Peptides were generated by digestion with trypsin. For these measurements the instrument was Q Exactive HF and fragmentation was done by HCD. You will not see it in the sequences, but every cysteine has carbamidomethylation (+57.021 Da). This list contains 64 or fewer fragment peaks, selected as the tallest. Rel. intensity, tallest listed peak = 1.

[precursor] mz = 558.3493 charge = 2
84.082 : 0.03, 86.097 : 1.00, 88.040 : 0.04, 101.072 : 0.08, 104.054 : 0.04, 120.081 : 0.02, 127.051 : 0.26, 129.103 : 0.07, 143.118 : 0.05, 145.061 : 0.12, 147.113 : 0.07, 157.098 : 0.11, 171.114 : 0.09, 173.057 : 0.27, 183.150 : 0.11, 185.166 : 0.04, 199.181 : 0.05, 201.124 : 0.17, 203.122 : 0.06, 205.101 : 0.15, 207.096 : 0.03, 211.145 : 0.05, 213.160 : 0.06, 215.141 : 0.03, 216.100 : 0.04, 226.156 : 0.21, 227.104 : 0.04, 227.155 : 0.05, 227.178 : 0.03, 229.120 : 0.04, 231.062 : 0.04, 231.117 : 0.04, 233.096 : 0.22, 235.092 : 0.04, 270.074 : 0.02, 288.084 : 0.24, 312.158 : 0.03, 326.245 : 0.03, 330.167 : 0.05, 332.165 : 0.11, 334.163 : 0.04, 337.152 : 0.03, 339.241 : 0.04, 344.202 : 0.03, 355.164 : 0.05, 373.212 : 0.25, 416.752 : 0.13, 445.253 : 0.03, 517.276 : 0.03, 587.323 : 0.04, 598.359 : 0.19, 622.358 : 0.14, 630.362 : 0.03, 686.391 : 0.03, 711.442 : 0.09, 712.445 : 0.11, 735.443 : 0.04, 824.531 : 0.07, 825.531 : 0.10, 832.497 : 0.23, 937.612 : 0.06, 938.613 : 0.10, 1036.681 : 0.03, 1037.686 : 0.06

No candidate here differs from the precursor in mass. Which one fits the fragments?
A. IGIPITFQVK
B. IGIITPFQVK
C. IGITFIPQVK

Answer: A (IGIPITFQVK). Counting the matched b and y ions gives 6 for A, 4 for B and 4 for C.

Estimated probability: 0.99
Annotation:
84.082 immonium K-NH3
86.097 immonium L/I
101.072 immonium Q
120.081 immonium F
129.103 y1-H2O
143.118 a2
147.113 y1
171.114 b2
416.752 y7²⁺
587.323 internal PITFQ
622.358 y5
686.391 internal PITFQV
735.443 y6
832.497 y7
Probable second peptide in the scan: GDDITMVLILPKPEK [z=3] - b2 173.057, b3 288.084, y3 373.212, y5 598.359, y6 711.442, y7 824.531, y8 937.612, y9 1036.681